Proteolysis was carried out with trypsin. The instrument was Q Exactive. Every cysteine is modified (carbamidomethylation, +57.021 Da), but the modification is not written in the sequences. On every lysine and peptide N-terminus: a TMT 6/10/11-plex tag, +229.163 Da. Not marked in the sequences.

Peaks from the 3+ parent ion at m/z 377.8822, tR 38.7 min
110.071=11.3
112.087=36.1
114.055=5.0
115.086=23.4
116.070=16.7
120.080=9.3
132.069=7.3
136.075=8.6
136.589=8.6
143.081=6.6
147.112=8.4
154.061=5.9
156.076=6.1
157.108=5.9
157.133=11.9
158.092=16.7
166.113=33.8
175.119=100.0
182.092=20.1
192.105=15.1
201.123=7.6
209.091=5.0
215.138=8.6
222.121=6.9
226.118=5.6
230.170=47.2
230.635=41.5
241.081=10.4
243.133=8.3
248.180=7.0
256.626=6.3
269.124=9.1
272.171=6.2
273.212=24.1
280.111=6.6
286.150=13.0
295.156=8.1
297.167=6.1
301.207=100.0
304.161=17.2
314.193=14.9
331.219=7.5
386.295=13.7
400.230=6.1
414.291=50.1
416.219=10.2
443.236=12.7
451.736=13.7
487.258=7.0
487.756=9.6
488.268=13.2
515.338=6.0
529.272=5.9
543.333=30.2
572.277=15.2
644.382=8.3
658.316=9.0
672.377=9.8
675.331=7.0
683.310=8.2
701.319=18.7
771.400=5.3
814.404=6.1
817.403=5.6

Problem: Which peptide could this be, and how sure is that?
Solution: ALEEERR - 99%

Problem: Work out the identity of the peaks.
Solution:
imm. R-NH3	112.087
y1-H2O	157.108
y1-NH3	158.092
y2^2	166.113
y1	175.119
int LE-CO	215.138
y3-NH3^2	222.121
whole tag	230.170
y3^2	230.635
int LE	243.133
a1	273.212
y4-H2O^2	286.150
y4^2	295.156
b1	301.207
y2-NH3	314.193
y2	331.219
a2	386.295
b2	414.291
y6^2	416.219
y3-NH3	443.236
a3	515.338
b3	543.333
y4-NH3	572.277
a4	644.382
b4	672.377
y5-NH3	701.319
y6-NH3	814.404

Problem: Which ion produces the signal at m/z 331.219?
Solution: The signal at m/z 331.219 is annotated y2: the last 2 residues (RR), charge 1+.